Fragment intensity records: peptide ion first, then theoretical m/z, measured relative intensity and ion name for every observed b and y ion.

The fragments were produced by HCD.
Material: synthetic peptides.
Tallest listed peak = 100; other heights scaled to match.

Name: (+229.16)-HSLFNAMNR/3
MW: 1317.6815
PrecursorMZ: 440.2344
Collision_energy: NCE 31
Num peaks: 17
175.1190 22 y1
184.1182 14 b1^2
227.6342 31 b2^2
284.1762 13 b3^2
289.1619 16 y2
357.7104 4 b4^2
367.2291 47 b1
414.7319 8 b5^2
420.2024 33 y3
450.2505 2 b6^2
454.2611 100 b2
491.2395 48 y4
567.3452 62 b3
605.2824 71 y5
714.4136 12 b4
752.3508 40 y6
828.4565 3 b5

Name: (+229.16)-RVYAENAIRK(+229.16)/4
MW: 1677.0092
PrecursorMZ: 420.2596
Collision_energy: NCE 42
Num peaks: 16
193.6393 30 b1^2
324.7052 8 b3^2
358.7527 8 y4^2
360.2237 15 b4^2
376.2757 70 y1
386.2713 6 b1
415.7741 12 y5^2
424.7450 52 b5^2
480.2954 17 y6^2
481.7665 100 b6^2
515.8140 27 y7^2
517.2850 24 b7^2
597.3456 12 y8^2
646.8798 5 y9^2
848.4828 7 b5
962.5257 14 b6

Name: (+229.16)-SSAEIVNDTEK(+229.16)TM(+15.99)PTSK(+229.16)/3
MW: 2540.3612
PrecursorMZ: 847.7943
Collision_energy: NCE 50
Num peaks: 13
317.2022 20 b1
376.2757 14 y1
404.2343 28 b2
463.3078 21 y2
475.2714 31 b3
564.3555 5 y3
604.3140 100 b4
661.4082 20 y4
717.3980 31 b5
816.4664 11 b6
930.5094 4 b7
1045.5364 10 b8
1146.5840 2 b9

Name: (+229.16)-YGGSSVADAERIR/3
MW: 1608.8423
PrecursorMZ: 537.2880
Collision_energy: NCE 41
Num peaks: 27
175.1190 41 y1
222.6557 18 y3^2
287.1770 2 y4^2
288.2030 12 y2
322.6956 100 y5^2
380.2090 4 y6^2
393.2336 10 b1
415.7276 5 y7^2
444.3041 5 y3
450.2550 6 b2
465.2618 3 y8^2
507.2765 13 b3
508.7778 2 y9^2
552.2938 2 y10^2
573.3467 2 y4
580.8046 3 y11^2
594.3085 23 b4
609.3153 13 y12^2
644.3839 12 y5
661.8306 9 b11^2
681.3405 46 b5
718.3726 6 b12^2
759.4108 4 y6
780.4089 9 b6
830.4479 5 y7
851.4460 3 b7
966.4730 9 b8

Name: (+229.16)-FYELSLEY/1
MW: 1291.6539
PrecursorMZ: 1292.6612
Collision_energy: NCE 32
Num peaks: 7
377.2386 28 b1
540.3019 27 b2
669.3445 100 b3
782.4286 55 b4
869.4606 70 b5
982.5447 23 b6
1111.5873 34 b7

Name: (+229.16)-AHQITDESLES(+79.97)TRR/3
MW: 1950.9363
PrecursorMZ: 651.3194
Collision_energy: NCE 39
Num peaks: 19
166.1137 2 y2^2
175.1190 54 y1
216.6375 6 y3^2
219.6367 5 b2^2
283.6660 100 b3^2
301.2073 16 b1
331.2201 2 y2
340.2081 26 b4^2
390.7319 14 b5^2
432.2677 2 y3
438.2662 67 b2
448.2454 38 b6^2
512.7667 16 b7^2
556.2827 9 b8^2
566.3248 52 b3
679.4089 16 b4
780.4565 4 b5
895.4835 23 b6
1024.5261 4 b7

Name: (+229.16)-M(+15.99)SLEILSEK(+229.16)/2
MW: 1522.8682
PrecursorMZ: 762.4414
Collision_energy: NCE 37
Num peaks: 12
376.2757 100 y1
377.2056 21 b1
464.2376 14 b2
505.3183 43 y2
592.3503 100 y3
705.4344 86 y4
706.3643 14 b4
818.5185 50 y5
932.5324 7 b6
947.5611 43 y6
1060.6451 50 y7
1147.6771 50 y8

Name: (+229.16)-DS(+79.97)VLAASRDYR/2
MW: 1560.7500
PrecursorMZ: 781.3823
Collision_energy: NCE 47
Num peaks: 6
175.1190 33 y1
338.1823 100 y2
345.1971 41 b1
453.2092 6 y3
512.1955 1 b2
951.5007 2 y8

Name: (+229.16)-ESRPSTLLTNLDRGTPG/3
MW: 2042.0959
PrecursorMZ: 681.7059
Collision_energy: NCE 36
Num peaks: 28
173.0921 100 y2
274.1397 6 y3
301.6766 34 b3^2
359.2128 16 b1
393.7190 6 b5^2
444.2429 12 b6^2
446.2448 3 b2
487.2623 47 y5
500.7849 19 b7^2
557.3269 31 b8^2
602.2892 6 y6
607.8508 16 b9^2
664.8722 44 b10^2
715.3734 16 y7
721.4142 19 b11^2
778.9277 78 b12^2
829.4163 28 y8
842.9525 34 y16^2
930.4639 56 y9
936.0128 12 b15^2
984.5392 6 b16^2
1000.5625 6 b7
1043.5480 31 y10
1113.6465 3 b8
1156.6321 12 y11
1257.6797 6 y12
1328.7372 3 b10
1441.7645 19 y14

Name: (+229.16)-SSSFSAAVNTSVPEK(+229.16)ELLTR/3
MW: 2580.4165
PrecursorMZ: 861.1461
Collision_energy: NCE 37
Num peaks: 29
175.1190 34 y1
276.1666 7 y2
317.2022 18 b1
389.2507 7 y3
404.2343 10 b2
491.2663 18 b3
494.8213 15 y6^2
502.3347 20 y4
607.8690 66 y8^2
638.3347 19 b4
657.4031 8 y9^2
700.9192 5 y10^2
725.3668 28 b5
751.4430 12 y11^2
796.4039 56 b6
808.4645 17 y12^2
867.4410 100 b7
893.5172 6 y14^2
929.0358 8 y15^2
966.5094 42 b8
1040.5518 11 b16^2
1080.5522 11 b9
1204.1597 9 b19^2
1214.7306 96 y8
1268.6320 9 b11
1313.7991 9 y9
1400.8311 10 y10
1501.8788 8 y11
1615.9216 7 y12

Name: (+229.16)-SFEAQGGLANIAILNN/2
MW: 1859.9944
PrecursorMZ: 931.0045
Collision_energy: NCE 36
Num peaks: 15
133.0608 14 y1
247.1037 36 y2
317.2022 5 b1
360.1878 16 y3
464.2707 7 b2
593.3132 33 b3
664.3503 26 b4
792.4089 47 b5
849.4304 18 b6
906.4518 100 b7
1019.5359 37 b8
1090.5730 36 b9
1204.6160 54 b10
1317.7001 11 b11
1388.7372 13 b12

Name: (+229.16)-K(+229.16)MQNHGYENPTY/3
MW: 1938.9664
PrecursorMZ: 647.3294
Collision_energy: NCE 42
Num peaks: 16
182.0812 12 y1
283.1288 17 y2
294.2177 4 b1^2
359.7379 6 b2^2
380.1816 10 y3
423.7672 19 b3^2
480.7887 86 b4^2
549.3181 52 b5^2
577.8289 100 b6^2
587.4281 11 b1
659.3605 24 b7^2
718.4686 4 b2
723.8818 19 b8^2
780.9033 25 b9^2
846.5272 5 b3
960.5701 16 b4

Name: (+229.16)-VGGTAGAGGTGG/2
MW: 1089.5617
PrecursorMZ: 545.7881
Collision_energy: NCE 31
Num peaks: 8
133.0608 21 y2
234.1084 24 y3
544.3292 24 b4
615.3663 40 b5
672.3878 82 b6
743.4249 100 b7
800.4464 66 b8
857.4678 80 b9